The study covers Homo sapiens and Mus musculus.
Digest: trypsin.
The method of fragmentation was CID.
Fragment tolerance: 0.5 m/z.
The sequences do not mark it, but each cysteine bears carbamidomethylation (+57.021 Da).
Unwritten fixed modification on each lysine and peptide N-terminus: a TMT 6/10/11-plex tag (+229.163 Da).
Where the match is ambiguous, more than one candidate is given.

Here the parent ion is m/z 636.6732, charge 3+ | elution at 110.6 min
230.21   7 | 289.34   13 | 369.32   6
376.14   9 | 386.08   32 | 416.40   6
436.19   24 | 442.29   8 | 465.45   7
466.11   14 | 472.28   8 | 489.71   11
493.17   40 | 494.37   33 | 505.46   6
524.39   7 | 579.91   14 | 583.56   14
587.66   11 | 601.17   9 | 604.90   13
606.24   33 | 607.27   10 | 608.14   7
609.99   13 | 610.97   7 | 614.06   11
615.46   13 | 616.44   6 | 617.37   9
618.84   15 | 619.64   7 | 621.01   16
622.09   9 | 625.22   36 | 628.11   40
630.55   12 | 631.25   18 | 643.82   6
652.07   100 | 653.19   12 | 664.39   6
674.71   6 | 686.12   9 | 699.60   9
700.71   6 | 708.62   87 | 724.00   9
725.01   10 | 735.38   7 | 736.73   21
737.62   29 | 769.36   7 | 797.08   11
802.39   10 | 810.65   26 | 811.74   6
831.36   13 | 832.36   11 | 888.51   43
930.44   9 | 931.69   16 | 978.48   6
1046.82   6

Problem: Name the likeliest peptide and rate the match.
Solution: VISSSQVDQEIGFNR (99%)

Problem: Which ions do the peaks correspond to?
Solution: y3 (436.19), b2 (442.29), y8²⁺ (489.71), y4 (493.17), y5 (606.24), y5 iso1 (607.27), b10²⁺ (652.07), b11²⁺ (708.62), y6 (735.38), b12²⁺ (736.73), b13²⁺ (810.65), b6 (831.36), b7 (930.44), y8 (978.48)